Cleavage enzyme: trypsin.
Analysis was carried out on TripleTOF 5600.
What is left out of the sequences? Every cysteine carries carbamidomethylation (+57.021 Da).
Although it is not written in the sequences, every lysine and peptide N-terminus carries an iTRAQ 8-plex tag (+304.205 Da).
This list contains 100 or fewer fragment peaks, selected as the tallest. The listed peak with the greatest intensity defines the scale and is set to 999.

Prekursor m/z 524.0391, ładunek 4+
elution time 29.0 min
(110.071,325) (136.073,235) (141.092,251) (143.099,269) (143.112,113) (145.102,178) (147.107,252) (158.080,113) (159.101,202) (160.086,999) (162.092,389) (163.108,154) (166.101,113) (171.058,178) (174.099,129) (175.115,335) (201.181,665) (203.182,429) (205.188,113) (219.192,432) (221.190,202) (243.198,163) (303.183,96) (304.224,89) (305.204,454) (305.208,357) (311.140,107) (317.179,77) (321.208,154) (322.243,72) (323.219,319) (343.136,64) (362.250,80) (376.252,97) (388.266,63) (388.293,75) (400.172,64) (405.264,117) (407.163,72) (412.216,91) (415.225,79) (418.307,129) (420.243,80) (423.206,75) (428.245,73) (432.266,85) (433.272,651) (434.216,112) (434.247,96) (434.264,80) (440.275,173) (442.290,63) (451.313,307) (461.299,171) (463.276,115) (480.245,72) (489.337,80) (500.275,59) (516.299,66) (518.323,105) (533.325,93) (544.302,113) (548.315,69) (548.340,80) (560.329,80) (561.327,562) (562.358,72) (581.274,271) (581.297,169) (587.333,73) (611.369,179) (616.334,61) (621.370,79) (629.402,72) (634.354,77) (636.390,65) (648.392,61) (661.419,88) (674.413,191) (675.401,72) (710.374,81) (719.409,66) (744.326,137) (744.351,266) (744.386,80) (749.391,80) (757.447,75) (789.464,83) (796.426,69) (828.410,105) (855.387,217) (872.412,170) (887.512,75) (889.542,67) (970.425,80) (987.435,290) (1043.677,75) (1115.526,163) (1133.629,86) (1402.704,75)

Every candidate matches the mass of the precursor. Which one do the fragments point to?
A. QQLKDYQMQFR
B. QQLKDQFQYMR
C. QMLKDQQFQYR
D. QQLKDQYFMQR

Choose D, QQLKDQYFMQR.

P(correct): 0.99
Marked peaks:
303.18,y2
434.22,y3
581.30,y4
744.35,y5
872.41,y6
987.44,y7
710.37,y8++
433.27,b1
561.33,b2
674.41,b3
611.37,b5++
675.40,b6++
855.39,y6-NH3
970.43,y7-NH3
1402.70,y8-NH3
544.30,b2-NH3
533.33,a2
661.42,int(LKD)
136.07,imm(Y)